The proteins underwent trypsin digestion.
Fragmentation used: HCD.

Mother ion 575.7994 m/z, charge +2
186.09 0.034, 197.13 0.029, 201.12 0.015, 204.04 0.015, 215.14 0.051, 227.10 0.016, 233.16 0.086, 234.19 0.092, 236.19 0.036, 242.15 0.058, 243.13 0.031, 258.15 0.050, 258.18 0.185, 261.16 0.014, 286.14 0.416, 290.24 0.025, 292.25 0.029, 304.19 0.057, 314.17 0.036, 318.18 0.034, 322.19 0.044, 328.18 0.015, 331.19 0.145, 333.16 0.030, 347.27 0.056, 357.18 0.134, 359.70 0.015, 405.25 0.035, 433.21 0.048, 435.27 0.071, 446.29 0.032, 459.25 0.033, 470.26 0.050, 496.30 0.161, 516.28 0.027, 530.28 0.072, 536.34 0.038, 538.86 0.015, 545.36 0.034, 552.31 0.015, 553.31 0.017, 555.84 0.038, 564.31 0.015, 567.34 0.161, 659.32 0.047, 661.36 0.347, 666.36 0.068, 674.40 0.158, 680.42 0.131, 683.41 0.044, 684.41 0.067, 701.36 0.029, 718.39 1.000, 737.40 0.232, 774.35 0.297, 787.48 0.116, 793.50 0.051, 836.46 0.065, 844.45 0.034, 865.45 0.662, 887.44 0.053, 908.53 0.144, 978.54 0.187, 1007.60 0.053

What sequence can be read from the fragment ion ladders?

The neutral mass calculated from the precursor m/z 575.7994 and charge 2+ is 1149.584 Da.

y ions read from the C-terminal end; the starting point is water plus a proton (19.018):
y2 322.19: +303.17 = possibly F + R
y3 435.27: +113.08 = L/I
y4 564.31: +129.04 = E
y5 661.36: +97.05 = P
y6 718.39: +57.03 = G
y7 865.45: +147.06 = F
y8 978.54: +113.09 = L/I
Final y -> MH+: 172.05 = possibly D + G

b series, read from the N-terminus, starting from a proton (1.007):
b2 286.14: +285.13 = possibly E + R, or V + W
b3 433.21: +147.07 = F

Reading, N- to C-terminus: [172.05 Da]LFGPEL[303.17 Da] (unresolved stretches are given as masses). Any L could be I.

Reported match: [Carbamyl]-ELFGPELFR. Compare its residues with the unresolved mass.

[Carbamyl]-E accounts for the 172.05 gap (calc. 172.048).
FR accounts for the 303.17 gap (calc. 303.170).
Peptide mass: 1149.582 Da (calculated).

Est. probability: 99%
What each peak is: 215.14 -> internal EL-28 | 227.10 -> internal PE | 233.16 -> internal LF-28 | 243.13 -> internal EL | 258.15 -> a2 | 261.16 -> internal LF | 286.14 -> b2 | 318.18 -> internal LFG | 322.19 -> y2 | 331.19 -> y5(2+) | 359.70 -> y6(2+) | 433.21 -> b3 | 435.27 -> y3 | 564.31 -> y4 | 661.36 -> y5 | 701.36 -> y6-17 | 718.39 -> y6 | 865.45 -> y7 | 978.54 -> y8